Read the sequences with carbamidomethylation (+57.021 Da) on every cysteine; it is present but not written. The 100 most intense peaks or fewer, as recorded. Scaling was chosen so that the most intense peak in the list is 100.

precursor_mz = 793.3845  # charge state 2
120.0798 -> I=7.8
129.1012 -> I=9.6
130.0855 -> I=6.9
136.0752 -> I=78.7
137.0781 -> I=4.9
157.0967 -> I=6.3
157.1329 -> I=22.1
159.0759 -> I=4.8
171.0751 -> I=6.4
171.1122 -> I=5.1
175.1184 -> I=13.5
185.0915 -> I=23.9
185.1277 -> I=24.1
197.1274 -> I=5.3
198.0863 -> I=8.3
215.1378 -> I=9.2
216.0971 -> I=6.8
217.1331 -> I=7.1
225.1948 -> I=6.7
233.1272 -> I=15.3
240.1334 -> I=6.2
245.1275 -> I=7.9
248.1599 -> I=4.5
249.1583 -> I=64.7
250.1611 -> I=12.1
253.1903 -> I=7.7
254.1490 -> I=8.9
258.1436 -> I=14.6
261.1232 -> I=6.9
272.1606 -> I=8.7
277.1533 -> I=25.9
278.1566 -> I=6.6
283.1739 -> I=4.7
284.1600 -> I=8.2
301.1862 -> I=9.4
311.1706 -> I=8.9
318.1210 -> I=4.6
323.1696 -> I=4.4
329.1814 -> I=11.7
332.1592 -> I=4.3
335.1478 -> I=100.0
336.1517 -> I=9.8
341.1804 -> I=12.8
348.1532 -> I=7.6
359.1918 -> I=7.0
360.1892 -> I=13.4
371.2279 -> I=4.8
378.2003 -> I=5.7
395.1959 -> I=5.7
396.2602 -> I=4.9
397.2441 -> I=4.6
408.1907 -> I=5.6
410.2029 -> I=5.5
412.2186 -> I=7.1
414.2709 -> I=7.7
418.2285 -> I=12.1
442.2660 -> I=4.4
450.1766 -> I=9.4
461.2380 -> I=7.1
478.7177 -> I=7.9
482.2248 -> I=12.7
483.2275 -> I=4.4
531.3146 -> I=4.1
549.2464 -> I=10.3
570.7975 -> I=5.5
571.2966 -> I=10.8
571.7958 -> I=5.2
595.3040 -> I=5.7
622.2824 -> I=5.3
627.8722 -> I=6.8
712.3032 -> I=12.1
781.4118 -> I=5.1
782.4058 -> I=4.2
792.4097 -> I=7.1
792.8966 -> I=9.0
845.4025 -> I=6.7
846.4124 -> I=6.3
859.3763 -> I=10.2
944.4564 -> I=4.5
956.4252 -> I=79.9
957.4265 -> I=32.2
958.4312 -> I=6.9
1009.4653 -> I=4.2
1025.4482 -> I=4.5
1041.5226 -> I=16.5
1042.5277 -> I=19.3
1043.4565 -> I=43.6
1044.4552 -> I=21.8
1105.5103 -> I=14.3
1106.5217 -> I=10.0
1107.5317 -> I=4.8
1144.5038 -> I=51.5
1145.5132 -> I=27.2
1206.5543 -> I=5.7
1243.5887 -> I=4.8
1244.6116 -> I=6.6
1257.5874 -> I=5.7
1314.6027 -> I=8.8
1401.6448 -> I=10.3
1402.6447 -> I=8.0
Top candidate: LASGLTSPFYVDCR
Conf.: 99%
Alternatives: n/a
Modified residues: only the fixed ones
Elemental formula: C70H108N18O22S
Precursor error: -3.9 ppm
From protein: Orotate phosphoribosyltransferase (pyrE, A0A0K2G6V4)
Protein's organism: Nitrospira moscoviensis
Fragment matches: 120.08 -> imm. F | 136.08 -> imm. Y | 137.08 -> imm. Y iso1 | 157.10 -> internal SP-CO | 157.13 -> a2 | 159.08 -> internal AS | 171.11 -> internal GL | 175.12 -> y1 | 185.09 -> internal SP | 185.13 -> b2 | 197.13 -> internal LT-H2O | 198.09 -> internal ASG-H2O | 215.14 -> internal LT | 216.10 -> internal ASG | 217.13 -> internal PF-CO | 240.13 -> internal SGL-H2O | 245.13 -> internal PF | 254.15 -> b3-H2O | 258.14 -> internal SGL | 272.16 -> b3 | 301.19 -> a4 | 311.17 -> b4-H2O | 318.12 -> y2-NH3 | 329.18 -> b4 | 332.16 -> internal SPF | 335.15 -> y2 | 336.15 -> y2 iso1 | 359.19 -> internal SGLT | 408.19 -> internal PFY | 410.20 -> internal FYV | 414.27 -> a5 | 442.27 -> b5 | 450.18 -> y3 | 478.72 -> y7++ | 549.25 -> y4 | 622.28 -> internal PFYVD | 712.30 -> y5 | 859.38 -> y6 | 956.43 -> y7 | 957.43 -> y7 iso1 | 958.43 -> y7 iso2 | 1025.45 -> y8-H2O | 1043.46 -> y8 | 1044.46 -> y8 iso1 | 1144.50 -> y9 | 1145.51 -> y9 iso1 | 1257.59 -> y10 | 1314.60 -> y11 | 1401.64 -> y12 | 1402.64 -> y12 iso1
Apparently also in the isolation window: YLTTPYSYLSM[Oxidation]TK, 2+, precursor 792.38. Ions: 248.16 -> y2 | 277.15 -> b2 | 378.20 -> b3 | 395.20 -> y3 | 482.22 -> y4 | 845.40 -> y7

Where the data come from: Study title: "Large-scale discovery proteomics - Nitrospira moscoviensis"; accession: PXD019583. Biological source: Nitrospira moscoviensis. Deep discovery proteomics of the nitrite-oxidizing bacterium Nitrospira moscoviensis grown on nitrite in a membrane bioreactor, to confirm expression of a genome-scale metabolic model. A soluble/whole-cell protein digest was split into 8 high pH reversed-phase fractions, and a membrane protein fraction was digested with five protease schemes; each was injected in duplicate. Sample details: run type: fraction series; strain: M-1; genome: NZ_CP011801.1; material: cells; medium: NOB mineral salts medium with nitrite; setting: membrane bioreactor, steady state; extract: soluble protein fraction, high pH reversed-phase fractionated; fraction: high pH fraction 6. The enzyme used for digestion was trypsin. Instrument of acquisition: Q Exactive.